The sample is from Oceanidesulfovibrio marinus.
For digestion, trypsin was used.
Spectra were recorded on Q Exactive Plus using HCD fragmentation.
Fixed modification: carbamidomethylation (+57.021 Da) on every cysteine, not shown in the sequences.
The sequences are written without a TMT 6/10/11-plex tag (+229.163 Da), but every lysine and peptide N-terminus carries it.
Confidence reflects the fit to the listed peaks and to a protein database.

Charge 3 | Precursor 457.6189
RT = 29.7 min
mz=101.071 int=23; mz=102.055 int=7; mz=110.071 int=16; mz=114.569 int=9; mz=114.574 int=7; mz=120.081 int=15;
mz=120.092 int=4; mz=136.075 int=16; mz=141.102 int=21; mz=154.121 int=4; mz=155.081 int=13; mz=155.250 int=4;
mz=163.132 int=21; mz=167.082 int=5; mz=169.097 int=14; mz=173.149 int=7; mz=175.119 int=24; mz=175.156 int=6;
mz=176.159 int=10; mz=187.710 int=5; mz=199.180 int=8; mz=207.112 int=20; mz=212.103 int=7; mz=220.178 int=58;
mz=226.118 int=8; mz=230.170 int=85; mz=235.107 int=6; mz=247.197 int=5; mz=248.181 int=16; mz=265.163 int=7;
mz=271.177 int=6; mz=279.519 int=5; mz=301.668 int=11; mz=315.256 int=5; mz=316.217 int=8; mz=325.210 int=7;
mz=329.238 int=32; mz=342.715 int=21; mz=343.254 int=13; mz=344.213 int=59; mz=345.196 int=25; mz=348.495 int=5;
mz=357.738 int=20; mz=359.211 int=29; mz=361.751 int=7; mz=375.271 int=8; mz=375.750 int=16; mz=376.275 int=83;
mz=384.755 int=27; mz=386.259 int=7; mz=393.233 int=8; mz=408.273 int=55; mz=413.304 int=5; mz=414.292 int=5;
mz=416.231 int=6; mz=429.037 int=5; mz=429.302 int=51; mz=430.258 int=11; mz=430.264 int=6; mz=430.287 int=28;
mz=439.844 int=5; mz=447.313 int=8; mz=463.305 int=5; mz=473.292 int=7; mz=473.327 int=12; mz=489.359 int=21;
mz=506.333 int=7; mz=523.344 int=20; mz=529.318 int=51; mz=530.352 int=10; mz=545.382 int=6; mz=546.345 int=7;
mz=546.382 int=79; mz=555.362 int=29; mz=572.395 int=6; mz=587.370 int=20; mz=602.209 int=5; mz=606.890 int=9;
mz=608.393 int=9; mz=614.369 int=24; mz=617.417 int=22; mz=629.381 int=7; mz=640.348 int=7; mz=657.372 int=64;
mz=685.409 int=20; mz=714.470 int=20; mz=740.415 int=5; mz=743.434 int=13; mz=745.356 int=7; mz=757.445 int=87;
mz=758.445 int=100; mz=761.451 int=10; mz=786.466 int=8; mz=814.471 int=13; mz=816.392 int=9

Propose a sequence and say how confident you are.
DIAQPAGLK
Match probability: 0.99

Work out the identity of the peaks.
376.275 → y1
489.359 → y2
546.382 → y3
617.417 → y4
714.470 → y5
357.738 → y5++
345.196 → b1
529.318 → b3
657.372 → b4
640.348 → b4-NH3
430.287 → a2
629.381 → a4
226.118 → internal PAG
101.071 → immonium Q
230.170 → intact tag

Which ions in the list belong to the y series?
y1, y2, y3, y4 and y5.

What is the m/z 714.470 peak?
The peak at m/z 714.470 is the ion y5, which here means the last 5 residues (PAGLK), charge 1+.